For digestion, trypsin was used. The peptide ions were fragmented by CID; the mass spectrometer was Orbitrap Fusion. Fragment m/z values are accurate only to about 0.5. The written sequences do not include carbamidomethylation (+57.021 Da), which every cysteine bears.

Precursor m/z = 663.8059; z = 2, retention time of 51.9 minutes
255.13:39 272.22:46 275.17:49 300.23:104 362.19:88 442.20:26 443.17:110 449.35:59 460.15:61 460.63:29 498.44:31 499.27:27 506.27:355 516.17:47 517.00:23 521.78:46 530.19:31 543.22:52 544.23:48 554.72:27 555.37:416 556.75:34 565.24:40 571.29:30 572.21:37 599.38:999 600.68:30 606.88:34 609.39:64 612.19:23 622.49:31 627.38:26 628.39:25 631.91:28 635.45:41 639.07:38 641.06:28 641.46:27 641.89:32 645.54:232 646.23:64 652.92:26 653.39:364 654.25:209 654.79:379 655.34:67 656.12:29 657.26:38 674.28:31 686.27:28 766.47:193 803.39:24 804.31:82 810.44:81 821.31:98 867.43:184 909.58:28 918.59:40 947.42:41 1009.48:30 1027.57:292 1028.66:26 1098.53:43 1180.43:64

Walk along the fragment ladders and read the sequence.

For the precursor at m/z 663.8059 in charge state 2+, the neutral mass is 1325.597 Da.

y series | from C-terminus | start H2O + H+ (19.018):
y? 275.17: +256.15 = tentatively K/Q + K/Q
y? 362.19: +87.02 = S
y? 449.35: +87.16 = S
y? 506.27: +56.92 = G
y? 653.39: +147.12 = F
y? 766.47: +113.08 = L/I
y? 867.43: +100.96 = T
y? 1027.57: +160.14 = C(+57.02)
y? 1098.53: +70.96 = A
How far from the last y ion to MH+? 228.07 = a mass that would fit D + L/I, or E + V, or M + P, or N + N

b ladder, read from the N-terminal end, beginning with a proton (1.007):
b? 300.23: +299.22 = a mass that would fit L/I + W
b? 460.15: +159.92 = C(+57.02)
b? 674.28: +214.13 = a mass that would fit D + V, or L/I + T
b? 821.31: +147.03 = F
b? 1180.43: +359.12 = residues not identified by this step
From: last b ion; to: whole peptide (MH+ - H2O); difference: 128.16 = K/Q

Given the precursor mass, the b ion at 1180.43 and the y ion at 275.17 break bonds that are 127.99 apart: a mass that would fit K/Q, or A + G

Putting the steps together: [gap 228.07]ACTLFGSS[gap 127.99](K/Q). This is not a full sequence. Each L may be isoleucine.

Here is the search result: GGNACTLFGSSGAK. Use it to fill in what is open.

The gap of 228.07 is GGN, calculated 228.086.
The gap of 127.99 is GA, calculated 128.059.
Calculated mass 1325.603 Da; observed 1325.597 Da.

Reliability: almost certain
Fragment matches: 275.17 (y3), 362.19 (y4), 449.35 (y5), 506.27 (y6), 653.39 (y7), 766.47 (y8), 867.43 (y9), 1027.57 (y10), 1098.53 (y11), 300.23 (b4), 460.15 (b5), 674.28 (b7), 821.31 (b8), 1180.43 (b13), 1009.48 (y10-H2O), 442.20 (b5-H2O), 443.17 (b5-NH3), 543.22 (b6-H2O), 657.26 (b7-NH3), 803.39 (b8-H2O), 804.31 (b8-NH3), 947.42 (b10-H2O), 272.22 (a4), 654.79 (precursor-H2O 2+), 1028.66 (y10 iso1)